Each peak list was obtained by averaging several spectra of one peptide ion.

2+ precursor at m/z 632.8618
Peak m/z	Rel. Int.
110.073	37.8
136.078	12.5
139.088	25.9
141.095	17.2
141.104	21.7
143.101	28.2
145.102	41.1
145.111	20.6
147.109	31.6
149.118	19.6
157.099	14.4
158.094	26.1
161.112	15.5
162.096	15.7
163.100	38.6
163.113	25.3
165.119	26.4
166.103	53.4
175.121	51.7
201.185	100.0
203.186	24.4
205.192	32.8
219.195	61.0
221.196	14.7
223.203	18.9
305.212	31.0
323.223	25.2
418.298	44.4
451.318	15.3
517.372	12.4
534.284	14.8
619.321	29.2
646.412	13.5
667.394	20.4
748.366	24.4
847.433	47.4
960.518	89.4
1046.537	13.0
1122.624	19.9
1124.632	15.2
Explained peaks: 175.121 y1, 619.321 y6, 748.366 y7, 847.433 y8, 418.298 b1, 517.372 b2, 646.412 b3, 158.094 y1-NH3, 305.212 whole tag
Best candidate: [iTRAQ8plex]-LVEAQSTGR (confidence 99%)
Formula: C46[13C]7H93N16[15N]O18; Calculated monoisotopic mass: 1263.7090 Da; Source protein: 3-oxo-tetronate kinase (otnK, Q46889); Residues: 157-165

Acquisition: The sample derives from Escherichia coli. Fragmentation was carried out by HCD.